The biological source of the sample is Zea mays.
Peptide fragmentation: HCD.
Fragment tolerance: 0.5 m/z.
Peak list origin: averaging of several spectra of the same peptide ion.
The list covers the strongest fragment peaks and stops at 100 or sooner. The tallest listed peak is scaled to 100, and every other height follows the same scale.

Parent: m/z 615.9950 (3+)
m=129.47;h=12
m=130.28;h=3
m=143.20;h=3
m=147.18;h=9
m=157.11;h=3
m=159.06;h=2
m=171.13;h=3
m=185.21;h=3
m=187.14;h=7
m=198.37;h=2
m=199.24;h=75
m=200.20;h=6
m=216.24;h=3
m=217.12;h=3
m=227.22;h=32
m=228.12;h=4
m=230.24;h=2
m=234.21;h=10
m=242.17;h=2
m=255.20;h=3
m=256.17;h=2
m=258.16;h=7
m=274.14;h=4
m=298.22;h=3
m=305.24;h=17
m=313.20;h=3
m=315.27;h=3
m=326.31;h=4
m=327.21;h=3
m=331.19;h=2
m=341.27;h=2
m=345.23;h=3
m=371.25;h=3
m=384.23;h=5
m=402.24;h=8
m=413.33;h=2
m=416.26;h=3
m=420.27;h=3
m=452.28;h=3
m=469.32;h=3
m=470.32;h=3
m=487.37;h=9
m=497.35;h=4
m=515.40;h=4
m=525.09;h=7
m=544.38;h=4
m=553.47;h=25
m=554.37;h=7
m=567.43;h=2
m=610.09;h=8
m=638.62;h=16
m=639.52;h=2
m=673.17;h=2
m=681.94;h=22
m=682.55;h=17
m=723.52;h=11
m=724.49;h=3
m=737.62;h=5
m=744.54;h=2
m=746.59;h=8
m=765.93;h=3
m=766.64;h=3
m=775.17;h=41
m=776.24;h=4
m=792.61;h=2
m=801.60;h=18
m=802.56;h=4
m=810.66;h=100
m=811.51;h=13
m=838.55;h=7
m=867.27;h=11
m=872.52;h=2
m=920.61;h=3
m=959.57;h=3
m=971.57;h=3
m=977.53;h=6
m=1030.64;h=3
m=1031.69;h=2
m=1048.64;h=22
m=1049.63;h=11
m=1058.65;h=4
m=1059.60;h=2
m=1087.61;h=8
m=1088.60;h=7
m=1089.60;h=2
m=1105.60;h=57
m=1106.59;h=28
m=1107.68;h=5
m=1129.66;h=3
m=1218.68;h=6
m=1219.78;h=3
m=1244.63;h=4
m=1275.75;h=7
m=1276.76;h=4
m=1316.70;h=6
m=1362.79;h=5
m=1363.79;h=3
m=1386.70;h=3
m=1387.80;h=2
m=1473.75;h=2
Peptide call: LLAGESGIGPIDRFDASK
Estimated confidence: confident, 99%
Mods: none
Formula: C81H132N22O27
Calculated mass: 1844.9632 Da
Share of listed intensity explained: 68%
Backbone bonds with an ion: 16 of 17
Fragment annotation: 810.66: y16++, 199.24: a2, 1105.60: y10, 775.17: y15++, 227.22: b2, 1106.59: y10 iso1, 553.47: y10++ or b12-H2O++, 1048.64: y9, 681.94: y13++, 801.60: y16-H2O++, 305.24: y3, 638.62: y12++, 867.27: y17++, 723.52: y6, 1049.63: y9 iso1, 234.21: y2, 147.18: y1, 746.59: y14++, 402.24: y4-H2O, 1087.61: y10-H2O, 838.55: y7, 1275.75: y12, 1218.68: y11, 1362.79: y13, 1276.76: y12 iso1, 724.49: y6 iso1, 216.24: y2-H2O, 298.22: b3, 1363.79: y13 iso1, 1219.78: y11 iso1, 420.27: y4, 1473.75: y14-H2O, 567.43: y5